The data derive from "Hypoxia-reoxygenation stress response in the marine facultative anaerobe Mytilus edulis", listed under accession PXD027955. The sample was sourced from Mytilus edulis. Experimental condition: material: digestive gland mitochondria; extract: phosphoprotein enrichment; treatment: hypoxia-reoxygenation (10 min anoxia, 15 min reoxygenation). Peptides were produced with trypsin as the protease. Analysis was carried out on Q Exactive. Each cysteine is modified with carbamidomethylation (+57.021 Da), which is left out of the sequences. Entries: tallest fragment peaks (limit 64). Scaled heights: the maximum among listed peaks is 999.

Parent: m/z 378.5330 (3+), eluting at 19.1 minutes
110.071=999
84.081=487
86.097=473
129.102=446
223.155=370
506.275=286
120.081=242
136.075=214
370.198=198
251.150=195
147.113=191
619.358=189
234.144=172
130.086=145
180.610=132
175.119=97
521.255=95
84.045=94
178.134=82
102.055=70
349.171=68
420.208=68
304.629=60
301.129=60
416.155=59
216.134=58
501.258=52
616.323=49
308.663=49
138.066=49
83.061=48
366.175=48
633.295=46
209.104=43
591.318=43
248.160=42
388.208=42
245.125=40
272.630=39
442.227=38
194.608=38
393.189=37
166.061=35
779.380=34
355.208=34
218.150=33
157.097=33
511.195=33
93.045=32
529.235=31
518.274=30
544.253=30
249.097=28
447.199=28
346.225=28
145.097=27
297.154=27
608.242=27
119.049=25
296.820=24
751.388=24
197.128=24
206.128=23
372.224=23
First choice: HIHLDYHAK [0.99]
Modified residues: none; Formula: C52H76N16O13; Intensity explained: 63%; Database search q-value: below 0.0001; Protein: Isocitrate dehydrogenase [NAD] subunit, mitochondrial (MEDL_6289, A0A8S3Q4Y3); Location: 337-345; Neutral mass: 1132.577 Da
Interpreted peaks:
  84.08 immonium K-NH3
  86.10 immonium L/I
  110.07 immonium H
  129.10 y(1)-H2O
  130.09 y(1)-NH3
  136.08 immonium Y
  147.11 y(1)
  194.61 b(3)^2
  209.10 internal HA
  218.15 y(2)
  223.16 a(2)
  251.15 b(2)
  301.13 internal YH
  308.66 b(5)^2
  355.21 y(3)
  366.18 internal HLD
  370.20 b(3)-H2O
  388.21 b(3)
  416.16 internal DYH
  442.23 y(7)^2
  518.27 y(4)
  616.32 b(5)
  633.30 y(5)
  751.39 a(6)
  779.38 b(6)